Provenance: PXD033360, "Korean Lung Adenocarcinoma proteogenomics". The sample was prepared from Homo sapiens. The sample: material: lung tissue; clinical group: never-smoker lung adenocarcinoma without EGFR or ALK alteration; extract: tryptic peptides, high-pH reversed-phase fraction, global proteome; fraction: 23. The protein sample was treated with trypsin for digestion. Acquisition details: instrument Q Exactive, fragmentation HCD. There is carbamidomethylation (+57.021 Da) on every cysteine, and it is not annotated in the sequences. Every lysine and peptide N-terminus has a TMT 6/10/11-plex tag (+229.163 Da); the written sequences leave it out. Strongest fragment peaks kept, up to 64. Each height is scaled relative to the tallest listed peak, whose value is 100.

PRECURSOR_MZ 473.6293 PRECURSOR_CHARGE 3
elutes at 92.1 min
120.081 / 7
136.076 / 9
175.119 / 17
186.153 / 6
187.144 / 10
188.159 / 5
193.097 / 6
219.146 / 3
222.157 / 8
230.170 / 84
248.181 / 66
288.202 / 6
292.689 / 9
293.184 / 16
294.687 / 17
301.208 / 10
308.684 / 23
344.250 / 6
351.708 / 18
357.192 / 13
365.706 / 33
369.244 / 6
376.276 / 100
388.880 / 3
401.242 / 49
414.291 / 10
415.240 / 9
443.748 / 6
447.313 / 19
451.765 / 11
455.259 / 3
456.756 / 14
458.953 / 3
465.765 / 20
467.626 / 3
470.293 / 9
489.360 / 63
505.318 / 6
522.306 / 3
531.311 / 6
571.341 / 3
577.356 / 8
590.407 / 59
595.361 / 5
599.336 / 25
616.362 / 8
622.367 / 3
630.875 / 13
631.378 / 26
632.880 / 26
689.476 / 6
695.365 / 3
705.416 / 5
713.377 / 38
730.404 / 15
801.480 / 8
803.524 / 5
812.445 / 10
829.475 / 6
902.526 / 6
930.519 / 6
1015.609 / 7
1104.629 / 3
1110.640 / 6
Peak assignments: y1 at 376.276, intact tag at 230.170, y2 at 489.360, y3 at 590.407, b4-NH3 at 713.377, b4^2 at 365.706, b3-NH3 at 599.336, b3^2 at 308.684, b6^2 at 465.765, b4 at 730.404, b6-H2O^2 at 456.756, b4-NH3^2 at 357.192, b5-NH3 at 812.445, b2-NH3 at 470.293, b5^2 at 415.240, b3 at 616.362, a5 at 801.480, b6 at 930.519, b5 at 829.475, y4 at 689.476, a6 at 902.526, y5 at 803.524, p-H2O^3 at 467.626, b7^2 at 522.306
Candidate: RTENVTLK, probability 0.99
Molecular formula: C56[13C]8H113N15[15N]2O18
Monoisotopic mass: 1417.8659 Da
Precursor error: +0.1 ppm
Explained intensity: 56%
Bond coverage: 5 of 7